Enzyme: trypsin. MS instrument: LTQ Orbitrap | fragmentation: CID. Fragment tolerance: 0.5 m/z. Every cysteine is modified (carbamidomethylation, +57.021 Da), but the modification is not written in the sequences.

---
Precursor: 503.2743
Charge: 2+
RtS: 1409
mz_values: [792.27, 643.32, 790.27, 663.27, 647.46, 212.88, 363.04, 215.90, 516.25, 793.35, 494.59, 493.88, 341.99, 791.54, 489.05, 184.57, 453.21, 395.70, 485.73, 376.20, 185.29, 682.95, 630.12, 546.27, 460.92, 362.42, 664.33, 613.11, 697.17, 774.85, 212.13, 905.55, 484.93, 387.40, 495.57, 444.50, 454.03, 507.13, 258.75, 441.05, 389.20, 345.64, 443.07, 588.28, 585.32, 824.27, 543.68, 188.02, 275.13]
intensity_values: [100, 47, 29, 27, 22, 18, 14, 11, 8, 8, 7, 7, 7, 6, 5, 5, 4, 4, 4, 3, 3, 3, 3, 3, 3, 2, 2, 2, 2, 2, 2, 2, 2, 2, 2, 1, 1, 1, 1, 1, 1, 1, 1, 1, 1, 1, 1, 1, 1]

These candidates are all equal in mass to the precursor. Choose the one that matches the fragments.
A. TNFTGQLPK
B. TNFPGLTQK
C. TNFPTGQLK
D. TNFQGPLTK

Answer B: TNFPGLTQK. Count the b and y ions that match: 7 for A, 11 for B, 7 for C and 6 for D.

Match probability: 0.99
Assigned peaks:
376.20  y3
546.27  y5
643.32  y6
790.27  y7
395.70  y7(2+)
215.90  b2
363.04  b3
630.12  b6
613.11  b6-17